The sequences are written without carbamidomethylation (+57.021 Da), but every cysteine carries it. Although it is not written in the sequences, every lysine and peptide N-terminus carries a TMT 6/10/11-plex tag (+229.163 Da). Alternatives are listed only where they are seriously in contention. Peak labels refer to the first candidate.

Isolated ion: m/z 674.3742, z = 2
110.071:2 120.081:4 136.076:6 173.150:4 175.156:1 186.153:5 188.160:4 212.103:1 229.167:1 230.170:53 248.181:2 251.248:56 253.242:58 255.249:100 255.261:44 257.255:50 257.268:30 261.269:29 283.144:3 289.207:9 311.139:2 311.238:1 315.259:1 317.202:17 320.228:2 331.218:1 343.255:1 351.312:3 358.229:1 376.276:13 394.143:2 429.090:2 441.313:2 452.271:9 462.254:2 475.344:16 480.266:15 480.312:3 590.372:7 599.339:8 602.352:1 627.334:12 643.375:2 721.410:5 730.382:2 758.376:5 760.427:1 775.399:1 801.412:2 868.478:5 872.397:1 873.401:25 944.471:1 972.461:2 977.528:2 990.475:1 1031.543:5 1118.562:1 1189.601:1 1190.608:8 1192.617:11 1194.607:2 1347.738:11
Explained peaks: y1 +K = 376.276, y2 +V = 475.344, y3 +D = 590.372, y4 +M = 721.410, y5 +F = 868.478, y6 +Y = 1031.543, b1 +S = 317.202, b2 +Y = 480.266, b3 +F = 627.334, b4 +M = 758.376, b5 +D = 873.401, b6 +V = 972.461, b2-H2O = 462.254, a1 = 289.207, a2 = 452.271, a3 = 599.339, a4 = 730.382, a6 = 944.471, parent = 1347.738, internal FMD = 394.143, immonium F = 120.081, immonium Y = 136.076, tag ion = 230.170
Suggested sequence: SYFMDVK - confident, 99%
Molecular formula: C57[13C]8H100N10[15N]2O16S
Calculated monoisotopic mass: 1346.7310 Da
Intensity explained: 35%
Peptide ends: one end was not made by the enzyme

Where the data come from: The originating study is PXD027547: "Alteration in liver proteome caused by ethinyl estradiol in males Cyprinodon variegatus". Sample species: Cyprinodon variegatus. The sample: run type: fraction series; material: liver; sex: male; TMT mix: 5 ethinyl estradiol 100 ng/L pools and 5 solvent control (DMSO) pools; time: 7 days exposure. Protease for the digest: trypsin. Source instrument: LTQ Orbitrap Elite.